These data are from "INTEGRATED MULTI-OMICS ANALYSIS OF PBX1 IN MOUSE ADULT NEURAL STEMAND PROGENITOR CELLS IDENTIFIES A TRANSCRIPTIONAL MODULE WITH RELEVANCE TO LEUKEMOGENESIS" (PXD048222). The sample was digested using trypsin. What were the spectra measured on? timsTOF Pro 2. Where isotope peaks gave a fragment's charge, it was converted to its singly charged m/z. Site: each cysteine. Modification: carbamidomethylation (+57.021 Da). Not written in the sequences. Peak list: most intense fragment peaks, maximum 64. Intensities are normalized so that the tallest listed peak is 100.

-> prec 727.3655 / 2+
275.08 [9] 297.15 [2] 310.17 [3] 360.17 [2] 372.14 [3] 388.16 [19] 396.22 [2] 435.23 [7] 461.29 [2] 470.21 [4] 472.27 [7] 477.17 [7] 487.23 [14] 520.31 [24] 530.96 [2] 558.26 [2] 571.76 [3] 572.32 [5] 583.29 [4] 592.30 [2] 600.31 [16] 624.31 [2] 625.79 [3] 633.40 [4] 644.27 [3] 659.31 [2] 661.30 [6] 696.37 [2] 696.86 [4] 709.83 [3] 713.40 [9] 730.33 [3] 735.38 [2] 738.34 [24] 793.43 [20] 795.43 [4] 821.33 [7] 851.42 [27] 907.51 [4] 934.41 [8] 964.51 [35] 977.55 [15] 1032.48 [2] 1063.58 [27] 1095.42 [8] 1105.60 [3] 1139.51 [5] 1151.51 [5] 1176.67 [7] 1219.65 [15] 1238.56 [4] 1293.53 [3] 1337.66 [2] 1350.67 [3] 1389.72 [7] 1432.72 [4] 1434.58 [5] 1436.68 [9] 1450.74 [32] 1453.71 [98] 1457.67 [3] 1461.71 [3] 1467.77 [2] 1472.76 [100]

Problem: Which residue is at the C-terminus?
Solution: Lysine [K].

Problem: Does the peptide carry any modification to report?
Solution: Yes, this peptide carries oxidation on M2.

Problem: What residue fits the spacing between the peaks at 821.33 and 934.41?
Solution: gap=113.08; residue=leucine or isoleucine (L/I); residue mass=113.08

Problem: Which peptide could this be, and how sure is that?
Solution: SM[Oxidation]NQAICIPLYK - confident

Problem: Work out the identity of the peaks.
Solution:
| m/z | ion |
|---|---|
| 310.17 | y2 |
| 477.17 | b4 |
| 520.31 | y4 |
| 633.40 | y5 |
| 644.27 | b6-NH3 |
| 661.30 | b6 |
| 793.43 | y6 |
| 821.33 | b7 |
| 934.41 | b8 |
| 977.55 | y8 |
| 1105.60 | y9 |
| 1219.65 | y10 |
| 1453.71 | parent |

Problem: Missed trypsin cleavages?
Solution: Zero.

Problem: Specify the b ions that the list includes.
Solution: b4, b6, b7 and b8.

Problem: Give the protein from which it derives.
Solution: Anaphase-promoting complex subunit 4 (Anapc4, Q91W96), residues 547 to 558.

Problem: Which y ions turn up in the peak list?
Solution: y2, y4, y5, y6, y8, y9 and y10.